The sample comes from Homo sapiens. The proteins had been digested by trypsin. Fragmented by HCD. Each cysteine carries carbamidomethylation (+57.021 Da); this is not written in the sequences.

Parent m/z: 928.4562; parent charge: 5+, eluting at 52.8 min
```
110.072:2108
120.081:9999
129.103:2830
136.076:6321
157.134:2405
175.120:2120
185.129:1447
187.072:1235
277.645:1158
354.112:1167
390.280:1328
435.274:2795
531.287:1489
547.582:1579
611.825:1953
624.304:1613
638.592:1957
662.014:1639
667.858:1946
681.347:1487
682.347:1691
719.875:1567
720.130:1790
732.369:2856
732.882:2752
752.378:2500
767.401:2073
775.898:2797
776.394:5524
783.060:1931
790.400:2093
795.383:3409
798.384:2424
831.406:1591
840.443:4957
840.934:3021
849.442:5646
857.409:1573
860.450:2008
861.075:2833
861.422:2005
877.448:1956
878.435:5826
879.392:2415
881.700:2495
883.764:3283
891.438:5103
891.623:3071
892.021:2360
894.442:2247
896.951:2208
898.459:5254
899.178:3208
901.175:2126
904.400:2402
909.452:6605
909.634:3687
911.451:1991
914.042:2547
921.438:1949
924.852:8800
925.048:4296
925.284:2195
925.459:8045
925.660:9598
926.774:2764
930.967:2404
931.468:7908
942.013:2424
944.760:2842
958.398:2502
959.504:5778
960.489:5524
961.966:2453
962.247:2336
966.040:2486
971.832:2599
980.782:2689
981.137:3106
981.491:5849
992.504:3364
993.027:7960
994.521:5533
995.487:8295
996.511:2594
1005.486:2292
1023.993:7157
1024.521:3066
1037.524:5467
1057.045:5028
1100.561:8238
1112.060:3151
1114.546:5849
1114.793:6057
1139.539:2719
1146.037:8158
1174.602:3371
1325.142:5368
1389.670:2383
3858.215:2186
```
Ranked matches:
1. ALSSQHQARIEIESFYEGEDFSETLTRAKFEELNMDLFR via the M+1 peak, 0.85
Calculated mass: 4636.2180 Da
Bond coverage: 21 of 38
Source protein: Endoplasmic reticulum chaperone BiP (HSPA5, P11021)
Residues: 298-336
Protein's organism: Homo sapiens
Neutral mass: 4637.245 Da (M+1 peak)
Fragment ions: 175.12: y1 +R, 435.27: y3 +LF, 681.35: y5 +MD, 795.38: y6 +N, 1037.52: y8 +EL, 942.01: y15²⁺, 992.50: y16²⁺ +T, 662.01: y16³⁺, 1057.05: y17²⁺ +E, 1100.56: y18²⁺ +S, 783.06: y19³⁺ +F, 980.78: y24³⁺, 1139.54: y28³⁺, 914.04: y38⁵⁺, 185.13: b2 +AL, 624.30: b6, 752.38: b7 +Q, 667.86: b12²⁺, 775.90: b14²⁺ +ES, 849.44: b15²⁺ +F, 930.97: b16²⁺ +Y, 995.49: b17²⁺ +E, 1023.99: b18²⁺ +G, 1146.04: b20²⁺ +ED, 891.44: y7-NH3, 767.40: b14-NH3²⁺, 840.44: b15-H2O²⁺, 840.93: b15-NH3²⁺, 157.13: a2, 924.85: parent-NH3⁵⁺, 110.07: immonium H, 120.08: immonium F, 136.08: immonium Y, 682.35: y5 M+1, 776.39: b14²⁺ M+1, 925.05: parent-NH3⁵⁺ M+1, 931.47: b16²⁺ M+1